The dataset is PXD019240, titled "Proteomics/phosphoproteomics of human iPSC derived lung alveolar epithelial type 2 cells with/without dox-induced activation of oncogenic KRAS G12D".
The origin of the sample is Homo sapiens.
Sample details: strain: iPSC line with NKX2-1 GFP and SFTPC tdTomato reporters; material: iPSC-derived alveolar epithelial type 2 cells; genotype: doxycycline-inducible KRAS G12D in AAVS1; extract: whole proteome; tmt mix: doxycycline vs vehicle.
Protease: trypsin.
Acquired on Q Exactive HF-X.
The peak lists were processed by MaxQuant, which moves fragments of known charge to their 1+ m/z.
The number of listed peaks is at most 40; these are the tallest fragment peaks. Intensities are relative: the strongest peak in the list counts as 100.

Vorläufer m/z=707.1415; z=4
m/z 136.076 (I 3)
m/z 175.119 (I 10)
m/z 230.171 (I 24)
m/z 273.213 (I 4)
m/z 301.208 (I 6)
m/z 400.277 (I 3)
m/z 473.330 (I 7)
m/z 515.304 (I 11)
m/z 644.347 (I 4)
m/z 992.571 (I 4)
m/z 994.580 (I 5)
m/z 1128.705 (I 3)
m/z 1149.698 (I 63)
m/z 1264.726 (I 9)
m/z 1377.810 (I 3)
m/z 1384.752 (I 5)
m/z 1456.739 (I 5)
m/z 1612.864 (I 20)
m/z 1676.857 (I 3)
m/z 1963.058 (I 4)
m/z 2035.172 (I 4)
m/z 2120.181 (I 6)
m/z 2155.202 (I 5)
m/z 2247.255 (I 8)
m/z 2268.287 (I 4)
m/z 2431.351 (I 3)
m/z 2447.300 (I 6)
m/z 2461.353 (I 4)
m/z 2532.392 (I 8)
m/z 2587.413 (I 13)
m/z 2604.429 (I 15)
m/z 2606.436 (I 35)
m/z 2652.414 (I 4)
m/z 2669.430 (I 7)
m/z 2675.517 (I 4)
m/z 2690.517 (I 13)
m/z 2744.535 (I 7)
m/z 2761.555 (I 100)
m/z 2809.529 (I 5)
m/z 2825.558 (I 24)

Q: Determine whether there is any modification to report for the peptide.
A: Yes, it bears a TMT 6/10/11-plex tag on the N-terminus, oxidation on M5, a TMT 6/10/11-plex tag on K8, deamidation on N11 and a TMT 6/10/11-plex tag on K13.

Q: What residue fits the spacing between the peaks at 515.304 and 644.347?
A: A gap of 129.043 fits glutamate (E), residue mass 129.043.

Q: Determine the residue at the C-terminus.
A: The residue is arginine (R).

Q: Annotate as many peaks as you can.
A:
| m/z | ion |
|---|---|
| 175.12 | y1 +R |
| 1149.70 | y8 |
| 1264.73 | y9 +N[Deamidated] |
| 1377.81 | y10 +L |
| 2035.17 | y14 |
| 301.21 | b1 +[TMT6plex]-A |
| 400.28 | b2 +V |
| 515.30 | b3 +D |
| 644.35 | b4 +E |
| 1676.86 | b11 |
| 2247.26 | y16-CH4SO |
| 2461.35 | y18-CH4SO |
| 1384.75 | b9-CH4SO |
| 1612.86 | b11-CH4SO |
| 2155.20 | b14-CH4SO |
| 2268.29 | b15-CH4SO |
| 2431.35 | b16-CH4SO |
| 273.21 | a1 |
| 2825.56 | precursor |
| 136.08 | imm. Y |
| 230.17 | cleaved tag |

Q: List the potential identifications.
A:
1) [TMT6plex]-AVDEM[Oxidation]NGK[TMT6plex]ELN[Deamidated]GK[TMT6plex]QIYVGR [0.99]

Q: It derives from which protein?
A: Polyadenylate-binding protein 1 (PABPC1, P11940), residues 247 to 265; number of other genes with the same peptide: 1.

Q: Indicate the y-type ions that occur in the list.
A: y1, y8, y9, y10 and y14.

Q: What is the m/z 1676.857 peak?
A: The ion b11 accounts for m/z 1676.857: the first 11 residues (AVDEMNGKELN), charge 1+.